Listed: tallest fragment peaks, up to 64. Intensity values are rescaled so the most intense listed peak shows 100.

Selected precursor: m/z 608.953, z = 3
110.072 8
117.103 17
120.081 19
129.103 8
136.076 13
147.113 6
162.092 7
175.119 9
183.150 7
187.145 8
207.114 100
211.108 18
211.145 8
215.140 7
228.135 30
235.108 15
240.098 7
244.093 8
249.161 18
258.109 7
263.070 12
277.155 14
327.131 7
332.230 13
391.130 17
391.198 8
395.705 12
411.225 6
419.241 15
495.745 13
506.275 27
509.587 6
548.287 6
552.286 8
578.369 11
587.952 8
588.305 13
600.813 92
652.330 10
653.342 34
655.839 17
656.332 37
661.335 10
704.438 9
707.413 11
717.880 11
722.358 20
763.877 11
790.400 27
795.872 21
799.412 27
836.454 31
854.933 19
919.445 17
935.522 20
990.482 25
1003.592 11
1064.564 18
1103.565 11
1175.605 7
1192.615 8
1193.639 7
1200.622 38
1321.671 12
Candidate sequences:
  SFM(ox)DQPLAEHFSPFR, very high
Elemental formula: C83H117N21O24S
Calculated monoisotopic mass: 1823.8301 Da
Source protein: S-phase kinase-associated protein 2 (SKP2, Q13309)
Protein's organism: Homo sapiens
Residues whose order the peaks leave open: S1-F2, D4-Q5, P13-F14
Ions assigned: imm(H) at 110.072; imm(F) at 120.081; y(1) at 175.119; internal PL-CO at 183.150; a(2) at 207.114; internal PL at 211.145; b(2) at 235.108; internal DQ at 244.093; internal M(ox)D at 263.070; internal M(ox)DQ at 391.130; y(6)^2 at 395.705; internal PLAE at 411.225; y(3) at 419.241; y(8)^2 at 495.745; y(4) at 506.275; internal PLAEH at 548.287; y(9)^2 at 552.286; y(10)^2 at 600.813; y(5) at 653.342; y(11)-H2O^2 at 655.839; y(11)-NH3^2 at 656.332; y(12)^2 at 722.358; y(13)-CH4SO^2 at 763.877; y(6) at 790.400; y(13)^2 at 795.872; y(7) at 919.445; y(8) at 990.482; y(9) at 1103.565; y(10) at 1200.622

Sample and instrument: organism=Homo sapiens. Protease used: trypsin. Acquired with HCD fragmentation.